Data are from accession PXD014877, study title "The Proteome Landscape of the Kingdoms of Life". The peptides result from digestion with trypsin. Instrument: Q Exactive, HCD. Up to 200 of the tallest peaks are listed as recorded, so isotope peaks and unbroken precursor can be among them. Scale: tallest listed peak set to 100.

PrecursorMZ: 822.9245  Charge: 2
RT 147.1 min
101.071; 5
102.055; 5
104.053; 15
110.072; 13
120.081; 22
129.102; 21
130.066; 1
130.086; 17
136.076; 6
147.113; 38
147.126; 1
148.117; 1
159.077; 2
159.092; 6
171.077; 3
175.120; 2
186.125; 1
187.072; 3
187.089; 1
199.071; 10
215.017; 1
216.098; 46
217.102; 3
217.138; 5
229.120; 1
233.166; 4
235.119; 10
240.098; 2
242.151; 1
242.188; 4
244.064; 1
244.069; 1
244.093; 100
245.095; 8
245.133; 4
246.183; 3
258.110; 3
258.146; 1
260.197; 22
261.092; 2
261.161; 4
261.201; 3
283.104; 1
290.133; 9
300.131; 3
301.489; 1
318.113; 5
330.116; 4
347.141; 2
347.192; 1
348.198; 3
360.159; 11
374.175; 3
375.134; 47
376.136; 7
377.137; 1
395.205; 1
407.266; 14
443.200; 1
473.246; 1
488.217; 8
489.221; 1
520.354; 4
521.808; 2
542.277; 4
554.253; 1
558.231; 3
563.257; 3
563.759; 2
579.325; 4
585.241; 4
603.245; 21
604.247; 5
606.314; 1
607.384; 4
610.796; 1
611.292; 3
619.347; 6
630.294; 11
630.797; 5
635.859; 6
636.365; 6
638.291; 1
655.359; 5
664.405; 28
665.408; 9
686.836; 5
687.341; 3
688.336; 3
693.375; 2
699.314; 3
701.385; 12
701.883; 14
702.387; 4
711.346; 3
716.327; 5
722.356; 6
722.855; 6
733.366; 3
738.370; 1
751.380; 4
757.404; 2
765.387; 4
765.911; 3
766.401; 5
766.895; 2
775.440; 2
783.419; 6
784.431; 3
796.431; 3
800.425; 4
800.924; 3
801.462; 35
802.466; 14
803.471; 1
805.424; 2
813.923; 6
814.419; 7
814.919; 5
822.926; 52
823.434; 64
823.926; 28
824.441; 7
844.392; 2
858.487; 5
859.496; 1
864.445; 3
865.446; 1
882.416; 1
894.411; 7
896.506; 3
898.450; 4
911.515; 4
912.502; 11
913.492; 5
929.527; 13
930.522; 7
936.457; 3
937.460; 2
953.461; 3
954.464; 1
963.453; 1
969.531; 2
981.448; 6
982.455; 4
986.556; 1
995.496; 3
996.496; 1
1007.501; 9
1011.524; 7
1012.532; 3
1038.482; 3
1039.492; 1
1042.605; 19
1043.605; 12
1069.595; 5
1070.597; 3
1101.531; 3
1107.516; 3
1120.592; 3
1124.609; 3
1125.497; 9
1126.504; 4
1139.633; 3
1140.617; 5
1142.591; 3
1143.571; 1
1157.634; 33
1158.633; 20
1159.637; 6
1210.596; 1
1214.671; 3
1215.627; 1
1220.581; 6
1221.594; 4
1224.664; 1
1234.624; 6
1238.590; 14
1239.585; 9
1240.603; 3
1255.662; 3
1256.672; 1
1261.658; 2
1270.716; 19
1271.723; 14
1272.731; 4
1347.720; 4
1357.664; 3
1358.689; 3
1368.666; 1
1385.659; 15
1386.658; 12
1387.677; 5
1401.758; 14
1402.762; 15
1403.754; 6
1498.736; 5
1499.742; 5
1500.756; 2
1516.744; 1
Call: [+57.0215]-GEMLDLQHGSLFLK - tentative, 55%; or GE[+57.0215]MLDLQHGSLFLK - speculative, 30%; or other - speculative, 15%
Observed mass: 1643.834 Da
Fragment ions (first sequence): 244.093 [b2]; 823.434 [parent^2+i]; 822.926 [parent^2]; 375.134 [b3]; 216.098 [a2]; 147.113 [y1]; 801.462 [y7]; 1157.634 [y10]; 664.405 [y6]; 120.081 [Imm-F]; 260.197 [y2]; 129.102 [y1-H2O]; 603.245 [b5]; 1158.633 [y10+i]; 1270.716 [y11]; 1042.605 [y9]; 130.086 [y1-NH3]; 104.053 [Imm-M]; 1385.659 [b12]; 1402.762 [y12+i]; 1271.723 [y11+i]; 1238.590 [b11]; 802.466 [y7+i]; 701.883 [y12^2+i]; 407.266 [y3]; 1401.758 [y12]; 110.072 [Imm-H]; 929.527 [y8]; 1386.658 [b12+i]; 701.385 [y12^2]; 1043.605 [y9+i]; 360.159 [internal-MLD]; 912.502 [y8-NH3]; 1125.497 [b10]; 1239.585 [b11+i]; 665.408 [y6+i]; 245.095 [b2+i]; 488.217 [b4]; 814.419 [parent-NH3^2]; 376.136 [b3+i]; 981.448 [b8]; 635.859 [y11^2]; 813.923 [parent-H2O^2]; 1159.637 [y10+2i]; 1220.581 [b11-H2O]; 636.365 [y11^2+i]; 1403.754 [y12+2i]; 101.071 [Imm-Q]; 716.327 [b6]; 217.138 [internal-ML-CO]; 1499.742 [b13+i]; 604.247 [b5+i]; 1498.736 [b13]; 102.055 [Imm-E]; 1140.617 [y10-NH3]; 814.919 [parent-NH3^2+i]; 1126.504 [b10+i]; 1272.731 [y11+2i]; 585.241 [b5-H2O]; 1221.594 [b11-H2O+i]; 579.325 [y10^2]; 242.188 [y2-H2O]; 982.455 [b8+i]; 245.133 [internal-ML]; 261.161 [internal-LF]; 233.166 [internal-LF-CO]; 911.515 [y8-H2O]; 520.354 [y4]; 702.387 [y12^2+2i]; 607.384 [y5]; 1139.633 [y10-H2O]; 217.102 [a2+i]; 1038.482 [b9]; 688.336 [a6]; 563.257 [b10^2]; 374.175 [internal-EML]; 765.911 [y13^2]; 1357.664 [a12]; 261.201 [y2+i]; 844.392 [b7]; 347.141 [a3]; 563.759 [b10^2+i]; 1500.756 [b13+2i]; 261.092 [internal-EM]; 521.808 [y9^2]; 473.246 [internal-MLDL]; 489.221 [b4+i]; 242.151 [internal-LQ]; 554.253 [b10-H2O^2]; 610.796 [b11-H2O^2]; 258.146 [internal-GSL]; 377.137 [b3+2i]; 1039.492 [b9+i]; 395.205 [internal-HGSL]; 803.471 [y7+2i]; 1210.596 [a11]; 148.117 [y1+i]; 229.120 [internal-LD]